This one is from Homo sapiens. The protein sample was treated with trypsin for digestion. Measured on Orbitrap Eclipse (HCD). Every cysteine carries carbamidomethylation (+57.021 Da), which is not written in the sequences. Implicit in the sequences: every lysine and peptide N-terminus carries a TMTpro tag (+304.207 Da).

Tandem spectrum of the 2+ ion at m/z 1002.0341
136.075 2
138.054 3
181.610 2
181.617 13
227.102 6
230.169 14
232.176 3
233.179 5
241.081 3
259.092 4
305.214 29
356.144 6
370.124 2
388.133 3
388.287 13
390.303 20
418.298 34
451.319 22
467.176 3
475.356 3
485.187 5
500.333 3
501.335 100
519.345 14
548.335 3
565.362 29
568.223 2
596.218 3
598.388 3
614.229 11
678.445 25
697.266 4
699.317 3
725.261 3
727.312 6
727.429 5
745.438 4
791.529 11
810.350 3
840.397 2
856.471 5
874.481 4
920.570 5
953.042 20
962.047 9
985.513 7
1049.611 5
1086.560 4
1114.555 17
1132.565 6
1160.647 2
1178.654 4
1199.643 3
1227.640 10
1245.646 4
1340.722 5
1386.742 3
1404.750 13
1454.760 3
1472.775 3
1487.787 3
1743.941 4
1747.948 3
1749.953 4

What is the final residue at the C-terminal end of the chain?
It is lysine (K).

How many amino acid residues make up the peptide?
11 residues long.

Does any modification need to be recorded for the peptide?
Yes. On the peptide: phosphorylation on T2.

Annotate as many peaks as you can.
y1 +K = 451.32 | y2 +N = 565.36 | y3 +L = 678.45 | y4 +I = 791.53 | y5 +E = 920.57 | y6 +E = 1049.61 | y7 +E = 1178.65 | y9 +PE = 1404.75 | b1 +L = 418.30 | y2-NH3 = 548.34 | y7-H2O = 1160.65 | y9-H2O = 1386.74 | y10-H3PO4 = 1487.79 | b2-H3PO4 = 501.34 | b3-H3PO4 = 598.39 | b4-H3PO4 = 727.43 | b5-H3PO4 = 856.47 | b6-H3PO4 = 985.51 | b7-H3PO4 = 1114.56 | b8-H3PO4 = 1227.64 | b9-H3PO4 = 1340.72 | b10-H3PO4 = 1454.76 | a1 = 390.30 | parent-H3PO4++ = 953.04 | internal PE = 227.10 | internal EE-H2O = 241.08 | internal EE = 259.09 | internal PEE = 356.14 | internal EEE-H2O = 370.12 | internal EEE = 388.13 | internal PEEE = 485.19 | internal PEEEE = 614.23 | internal PEEEEI = 727.31 | tag ion = 305.21

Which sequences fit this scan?
LT[Phospho]PEEEEILNK
Chance of being right: 99%